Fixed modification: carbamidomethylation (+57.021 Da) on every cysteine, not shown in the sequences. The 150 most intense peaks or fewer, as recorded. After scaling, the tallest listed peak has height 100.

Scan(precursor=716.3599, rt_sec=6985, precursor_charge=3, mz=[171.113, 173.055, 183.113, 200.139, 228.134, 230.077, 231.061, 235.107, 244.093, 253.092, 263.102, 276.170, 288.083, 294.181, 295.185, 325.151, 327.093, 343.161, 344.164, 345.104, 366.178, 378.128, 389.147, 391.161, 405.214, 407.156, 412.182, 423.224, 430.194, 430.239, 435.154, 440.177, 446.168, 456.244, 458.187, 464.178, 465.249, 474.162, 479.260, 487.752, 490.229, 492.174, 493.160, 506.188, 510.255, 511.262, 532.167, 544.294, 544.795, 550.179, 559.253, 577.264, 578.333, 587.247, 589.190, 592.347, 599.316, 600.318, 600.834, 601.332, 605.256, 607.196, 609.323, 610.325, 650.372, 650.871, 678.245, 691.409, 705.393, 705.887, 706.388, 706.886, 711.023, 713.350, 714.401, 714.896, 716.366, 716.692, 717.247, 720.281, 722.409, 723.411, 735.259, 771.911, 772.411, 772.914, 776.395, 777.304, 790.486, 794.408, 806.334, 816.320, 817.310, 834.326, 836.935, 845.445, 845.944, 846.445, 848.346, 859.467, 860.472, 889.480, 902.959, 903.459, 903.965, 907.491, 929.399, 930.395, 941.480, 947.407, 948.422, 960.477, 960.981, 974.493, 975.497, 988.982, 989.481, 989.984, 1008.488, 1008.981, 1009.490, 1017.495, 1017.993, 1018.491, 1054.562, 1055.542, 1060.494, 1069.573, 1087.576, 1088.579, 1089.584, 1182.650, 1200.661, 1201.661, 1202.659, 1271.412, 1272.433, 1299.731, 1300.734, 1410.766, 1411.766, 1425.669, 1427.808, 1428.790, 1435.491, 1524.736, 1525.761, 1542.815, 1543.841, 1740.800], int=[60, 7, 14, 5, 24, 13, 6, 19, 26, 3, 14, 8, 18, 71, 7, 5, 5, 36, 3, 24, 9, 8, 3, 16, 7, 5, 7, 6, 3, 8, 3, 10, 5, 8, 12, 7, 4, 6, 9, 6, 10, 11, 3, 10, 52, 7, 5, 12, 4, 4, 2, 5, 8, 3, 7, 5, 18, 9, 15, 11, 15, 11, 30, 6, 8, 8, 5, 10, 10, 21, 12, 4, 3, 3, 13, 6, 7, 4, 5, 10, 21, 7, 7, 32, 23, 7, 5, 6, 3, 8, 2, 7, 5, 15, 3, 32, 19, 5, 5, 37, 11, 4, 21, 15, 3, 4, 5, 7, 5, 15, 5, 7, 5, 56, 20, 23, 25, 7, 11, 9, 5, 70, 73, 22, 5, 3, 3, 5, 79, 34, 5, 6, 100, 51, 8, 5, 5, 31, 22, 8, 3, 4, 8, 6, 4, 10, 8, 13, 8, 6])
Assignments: 171.113 (b2) | 173.055 (internal-GD) | 200.139 (a3) | 228.134 (b3) | 230.077 (internal-GGD) | 231.061 (internal-DD) | 235.107 (internal-DF-CO) | 244.093 (internal-DQ) | 253.092 (internal-DH) | 263.102 (internal-DF) | 276.170 (y2-H2O) | 288.083 (internal-GDD) | 294.181 (y2) | 295.185 (y2 isotope) | 325.151 (b4-H2O) | 343.161 (b4) | 344.164 (b4 isotope) | 345.104 (internal-GGDD) | 366.178 (internal-IDH) | 378.128 (internal-DDF) | 391.161 (internal-FDQ) | 405.214 (y3-H2O) | 423.224 (y3) | 430.194 (a5) | 430.239 (y7++) | 435.154 (internal-GDDF) | 440.177 (b5-H2O) | 456.244 (internal-DQVI) | 458.187 (b5) | 465.249 (internal-DHLV) | 479.260 (internal-IIDH) | 487.752 (y8++) | 490.229 (internal-FDQV) | 506.188 (internal-DFDQ) | 510.255 (y4) | 511.262 (y4 isotope) | 544.294 (y9++) | 544.795 (y9++ isotope) | 577.264 (a6) | 587.247 (b6-H2O) | 600.834 (y10++) | 601.332 (y10++ isotope) | 605.256 (b6) | 609.323 (y5) | 610.325 (y5 isotope) | 650.372 (y11++) | 650.871 (y11++ isotope) | 705.887 (y12-NH3++) | 706.388 (y12-NH3++ isotope) | 706.886 (y12-NH3++ 2nd isotope) | 714.401 (y12++) | 714.896 (y12++ isotope) | 720.281 (b7) | 722.409 (y6) | 723.411 (y6 isotope) | 771.911 (y13++) | 772.411 (y13++ isotope) | 772.914 (y13++ 2nd isotope) | 836.935 (y14-NH3++) | 845.445 (y14++) | 845.944 (y14++ isotope) | 846.445 (y14++ 2nd isotope) | 848.346 (b8) | 859.467 (y7) | 860.472 (y7 isotope) | 902.959 (y15++) | 903.459 (y15++ isotope) | 903.965 (y15++ 2nd isotope) | 929.399 (b9-H2O) | 947.407 (b9) | 960.477 (y16++) | 960.981 (y16++ isotope) | 974.493 (y8) | 975.497 (y8 isotope) | 988.982 (y17++) | 989.481 (y17++ isotope) | 989.984 (y17++ 2nd isotope) | 1008.488 (y18-H2O++) | 1008.981 (y18-H2O++ isotope) | 1009.490 (y18-H2O++ 2nd isotope) | 1017.495 (y18++) | 1017.993 (y18++ isotope) | 1018.491 (y18++ 2nd isotope) | 1060.494 (b10) | 1069.573 (y9-H2O) | 1087.576 (y9) | 1088.579 (y9 isotope) | 1089.584 (y9 2nd isotope) | 1182.650 (y10-H2O) | 1200.661 (y10) | 1201.661 (y10 isotope) | 1202.659 (y10 2nd isotope) | 1299.731 (y11) | 1300.734 (y11 isotope) | 1410.766 (y12-NH3) | 1411.766 (y12-NH3 isotope) | 1425.669 (b13) | 1542.815 (y13)
Top candidate: LGGDDFDQVIIDHLVSEFK (confident)
Chemical formula: C97H147N23O32; Calculated monoisotopic mass: 2146.0582 Da; Mass error: -0.2 ppm; Matched intensity: 83%; Neutral mass: 2146.058 Da; Residues the ladder does not order: F18-K19

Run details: Species listed for the study: Escherichia coli and Bacillus subtilis subsp. subtilis 6051-HGW. Cleavage enzyme: trypsin. The instrument was Q Exactive Plus, and the fragmentation method was HCD.